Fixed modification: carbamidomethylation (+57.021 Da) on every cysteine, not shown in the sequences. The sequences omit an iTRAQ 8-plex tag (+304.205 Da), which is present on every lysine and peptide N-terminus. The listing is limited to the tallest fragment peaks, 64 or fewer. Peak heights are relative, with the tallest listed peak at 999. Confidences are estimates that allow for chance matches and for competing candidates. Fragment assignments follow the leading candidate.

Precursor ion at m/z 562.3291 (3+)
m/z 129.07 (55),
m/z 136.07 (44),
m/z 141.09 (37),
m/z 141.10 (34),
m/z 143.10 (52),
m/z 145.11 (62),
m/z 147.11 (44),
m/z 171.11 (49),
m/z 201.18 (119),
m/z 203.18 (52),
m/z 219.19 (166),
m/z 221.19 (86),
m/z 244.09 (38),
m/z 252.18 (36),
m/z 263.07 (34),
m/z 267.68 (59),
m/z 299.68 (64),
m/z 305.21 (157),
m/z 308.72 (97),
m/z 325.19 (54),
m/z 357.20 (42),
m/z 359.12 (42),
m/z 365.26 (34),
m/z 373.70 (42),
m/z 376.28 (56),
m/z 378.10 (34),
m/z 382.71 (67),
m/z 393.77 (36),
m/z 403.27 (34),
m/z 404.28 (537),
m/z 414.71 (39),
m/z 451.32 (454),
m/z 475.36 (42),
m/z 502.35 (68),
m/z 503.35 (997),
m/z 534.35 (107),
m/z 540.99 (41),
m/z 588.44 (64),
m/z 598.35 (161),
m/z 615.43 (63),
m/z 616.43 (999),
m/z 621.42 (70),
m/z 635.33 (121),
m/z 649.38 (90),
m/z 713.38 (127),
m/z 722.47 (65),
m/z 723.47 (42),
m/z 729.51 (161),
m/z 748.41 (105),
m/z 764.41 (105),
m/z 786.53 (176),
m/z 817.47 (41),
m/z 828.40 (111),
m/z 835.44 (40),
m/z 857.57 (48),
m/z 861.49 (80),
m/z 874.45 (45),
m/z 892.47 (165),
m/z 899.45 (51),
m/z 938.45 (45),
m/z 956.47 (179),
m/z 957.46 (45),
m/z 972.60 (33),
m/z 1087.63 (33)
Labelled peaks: 616.43 b3, 503.35 b2, 404.28 b1, 451.32 y1, 956.47 y6, 786.53 b5, 892.47 y6-CH4SO, 598.35 y2, 729.51 b4, 305.21 tag ion, 713.38 y3, 828.40 y4, 534.35 y2-CH4SO, 764.41 y4-CH4SO, 649.38 y3-CH4SO, 382.71 y4-CH4SO++, 299.68 y2++, 588.44 a3, 267.68 y2-CH4SO++, 376.28 a1, 129.07 int(GA), 899.45 y5, 171.11 int(LG), 857.57 b6, 938.45 y6-H2O, 359.12 int(GADD), 475.36 a2, 540.99 precursor-CH4SO+++, 835.44 y5-CH4SO, 414.71 y4++, 244.09 int(GAD), 263.07 int(DM(ox)), 378.10 int(DDM(ox)), 972.60 b7, 1087.63 b8
Rank 1: VVLLGADDM(ox)K
Confidence: firm
PTMs: oxidation on M9
Mass error: -2.1 ppm
Matched intensity: 75%
Bonds covered: 9 of 9
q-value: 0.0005
From protein: CRAL-TRIO domain-containing protein (PTTT1_LOCUS11719, A0A8J9X0J1)
Residues: 250-259
Protein's organism: Phaeodactylum tricornutum
Measured neutral mass: 1683.965 Da
Residues whose order the peaks leave open: none

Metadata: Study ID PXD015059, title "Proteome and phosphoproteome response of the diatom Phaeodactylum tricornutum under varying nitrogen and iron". Biological source: Phaeodactylum tricornutum. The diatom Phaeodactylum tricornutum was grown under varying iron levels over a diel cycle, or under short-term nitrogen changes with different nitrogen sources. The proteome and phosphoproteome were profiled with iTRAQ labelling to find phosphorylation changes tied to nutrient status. Sample conditions: material: cells. The peptides result from digestion with trypsin. The experiment used LTQ Orbitrap Velos as its mass spectrometer.